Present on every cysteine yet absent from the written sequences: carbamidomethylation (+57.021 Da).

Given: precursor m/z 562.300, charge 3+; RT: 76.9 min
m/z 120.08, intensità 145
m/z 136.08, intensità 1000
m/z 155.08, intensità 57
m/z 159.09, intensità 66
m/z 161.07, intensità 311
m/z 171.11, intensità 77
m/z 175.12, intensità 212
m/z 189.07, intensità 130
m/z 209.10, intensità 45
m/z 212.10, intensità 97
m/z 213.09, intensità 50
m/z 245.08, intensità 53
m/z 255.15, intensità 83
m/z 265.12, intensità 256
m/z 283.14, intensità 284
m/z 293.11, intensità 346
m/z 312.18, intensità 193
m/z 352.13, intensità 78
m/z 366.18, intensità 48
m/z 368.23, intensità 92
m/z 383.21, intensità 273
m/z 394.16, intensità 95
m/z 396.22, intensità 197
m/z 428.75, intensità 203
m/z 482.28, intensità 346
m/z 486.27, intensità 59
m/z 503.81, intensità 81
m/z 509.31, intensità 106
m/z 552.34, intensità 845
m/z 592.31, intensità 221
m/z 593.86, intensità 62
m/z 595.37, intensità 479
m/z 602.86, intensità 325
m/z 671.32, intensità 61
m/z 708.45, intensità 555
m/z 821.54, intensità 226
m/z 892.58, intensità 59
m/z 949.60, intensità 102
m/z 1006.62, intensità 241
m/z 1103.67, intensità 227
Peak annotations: 136.08 -> immonium Y | 155.08 -> int(PG) | 161.07 -> a2 | 171.11 -> int(VA) | 175.12 -> y1 | 189.07 -> b2 | 209.10 -> int(AH) | 212.10 -> int(PGG) | 265.12 -> int(YE-CO) | 283.14 -> int(PGGA) | 293.11 -> int(YE) | 312.18 -> y2 | 352.13 -> b3 | 383.21 -> y3 | 394.16 -> int(YET) | 396.22 -> int(PGGAI) | 482.28 -> y4 | 503.81 -> y10^2 | 509.31 -> int(PGGAIL) | 552.34 -> y11^2 | 593.86 -> y12-H2O^2 | 595.37 -> y5 | 602.86 -> y12^2 | 708.45 -> y6 | 821.54 -> y7 | 892.58 -> y8 | 949.60 -> y9 | 1006.62 -> y10 | 1103.67 -> y11
Sequences that fit: {"GMYETPGGAILLVAHR": "confident"}
Modifications: none | Calculated monoisotopic mass: 1683.8767 Da | Explained intensity: 87%

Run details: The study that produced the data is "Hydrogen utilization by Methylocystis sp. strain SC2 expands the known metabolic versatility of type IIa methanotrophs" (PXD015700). The sample comes from Methylocystis hydrogenophila. Conditions of this sample: strain: SC2; material: cells. The digestion used trypsin. MS/MS acquired on Q Exactive.